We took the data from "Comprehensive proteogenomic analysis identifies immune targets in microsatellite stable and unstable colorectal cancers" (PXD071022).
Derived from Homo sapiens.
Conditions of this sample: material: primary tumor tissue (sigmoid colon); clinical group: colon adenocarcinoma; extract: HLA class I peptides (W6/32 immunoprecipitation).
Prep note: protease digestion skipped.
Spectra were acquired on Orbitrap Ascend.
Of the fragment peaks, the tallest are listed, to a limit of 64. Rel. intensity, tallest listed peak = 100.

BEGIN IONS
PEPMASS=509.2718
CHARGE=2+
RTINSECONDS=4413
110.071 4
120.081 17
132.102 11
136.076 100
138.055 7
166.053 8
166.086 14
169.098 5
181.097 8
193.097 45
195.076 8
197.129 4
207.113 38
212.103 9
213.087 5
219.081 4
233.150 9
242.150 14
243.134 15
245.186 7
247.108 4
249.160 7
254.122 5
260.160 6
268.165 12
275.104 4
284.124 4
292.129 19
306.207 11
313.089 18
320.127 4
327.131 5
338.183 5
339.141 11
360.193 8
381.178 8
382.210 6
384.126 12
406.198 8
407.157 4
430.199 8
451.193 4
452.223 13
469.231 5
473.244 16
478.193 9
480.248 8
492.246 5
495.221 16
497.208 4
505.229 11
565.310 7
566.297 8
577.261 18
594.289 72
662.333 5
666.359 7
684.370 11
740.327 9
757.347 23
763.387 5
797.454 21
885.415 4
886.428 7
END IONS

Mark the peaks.
y1 +I	132.10
y2 +T	233.15
y4^2 +HI	242.15
y6 +NS	684.37
y7 +I	797.45
y6-H2O	666.36
a2	193.10
int SHI	338.18
int NSH	339.14
int INSH	452.22
Imm-H	110.07
Imm-Y	136.08

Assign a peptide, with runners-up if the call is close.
{"GYINSHITI": 0.95}

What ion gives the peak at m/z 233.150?
That's y2 at m/z 233.150, in other words the last 2 residues (TI), charge 1+.

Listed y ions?
y1, y2, y4, y6 and y7.